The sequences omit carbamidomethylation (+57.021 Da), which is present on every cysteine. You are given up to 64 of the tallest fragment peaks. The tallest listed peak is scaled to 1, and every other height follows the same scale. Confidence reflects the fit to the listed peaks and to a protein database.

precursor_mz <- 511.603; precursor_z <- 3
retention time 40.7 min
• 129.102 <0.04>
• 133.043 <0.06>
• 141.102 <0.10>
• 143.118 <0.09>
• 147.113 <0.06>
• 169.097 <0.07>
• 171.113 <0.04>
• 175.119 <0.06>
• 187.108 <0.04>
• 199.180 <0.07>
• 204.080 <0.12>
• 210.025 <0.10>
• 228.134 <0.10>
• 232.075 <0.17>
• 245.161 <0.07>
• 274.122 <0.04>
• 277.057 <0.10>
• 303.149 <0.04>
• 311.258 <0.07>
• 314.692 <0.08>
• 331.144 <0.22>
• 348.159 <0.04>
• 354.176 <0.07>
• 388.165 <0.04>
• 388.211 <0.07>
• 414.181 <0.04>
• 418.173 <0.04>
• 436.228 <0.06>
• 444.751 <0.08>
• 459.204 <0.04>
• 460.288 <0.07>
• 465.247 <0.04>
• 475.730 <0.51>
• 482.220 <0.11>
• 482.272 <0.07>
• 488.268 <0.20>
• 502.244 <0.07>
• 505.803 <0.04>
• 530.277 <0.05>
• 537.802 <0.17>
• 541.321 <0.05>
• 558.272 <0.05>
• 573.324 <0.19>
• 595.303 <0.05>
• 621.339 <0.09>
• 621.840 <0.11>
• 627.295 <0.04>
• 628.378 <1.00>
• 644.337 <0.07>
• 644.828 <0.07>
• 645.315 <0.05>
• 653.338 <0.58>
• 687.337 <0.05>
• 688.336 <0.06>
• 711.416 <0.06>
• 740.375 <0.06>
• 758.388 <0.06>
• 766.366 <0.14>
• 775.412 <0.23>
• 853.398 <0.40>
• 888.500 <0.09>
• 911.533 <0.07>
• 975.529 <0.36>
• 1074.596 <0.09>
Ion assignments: 147.113 (y1) | 460.288 (y4) | 628.378 (y6) | 314.692 (y6++) | 775.412 (y7) | 388.211 (y7++) | 888.500 (y8) | 444.751 (y8++) | 975.529 (y9) | 488.268 (y9++) | 1074.596 (y10) | 537.802 (y10++) | 573.324 (y11++) | 653.338 (y12++) | 228.134 (b3) | 388.165 (b4) | 459.204 (b5) | 558.272 (b6) | 758.388 (b8) | 129.102 (y1-H2O) | 711.416 (y7-CH4SO) | 911.533 (y9-CH4SO) | 505.803 (y10-CH4SO++) | 541.321 (y11-CH4SO++) | 621.339 (y12-CH4SO++) | 644.337 (y12-H2O++) | 644.828 (y12-NH3++) | 627.295 (b7-H2O) | 740.375 (b8-H2O) | 530.277 (a6) | 141.102 (internal-PA-CO) | 143.118 (internal-GI-CO) | 169.097 (internal-PA) | 171.113 (internal-GI) | 187.108 (internal-VS) | 204.080 (internal-CA-CO) | 232.075 (internal-CA) | 274.122 (internal-IC) | 331.144 (internal-GIC) | 348.159 (internal-SLM[+15.9949]) | 354.176 (internal-PANA) | 418.173 (internal-CAVS) | 482.272 (internal-PANAK) | 133.043 (imm. C(cam)) | 621.840 (y12-CH4SO++ isotope)
Peptide: GGICAVSLM[+15.9949]PANAKK
Probability correct: 50%
Other possibilities: GGICAVSIM[+15.9949]PANAKK (50%)
The I/L forms fit the peaks equally well.

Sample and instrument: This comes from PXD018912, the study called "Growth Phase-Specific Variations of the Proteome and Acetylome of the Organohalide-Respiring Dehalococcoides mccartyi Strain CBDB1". The origin of the sample is Dehalococcoides mccartyi CBDB1. Experimental condition: strain: CBDB1; material: cells; medium: carbonate-buffered synthetic medium with acetate, hydrogen and 1,2,3-trichlorobenzene. Peptides were produced with trypsin as the protease.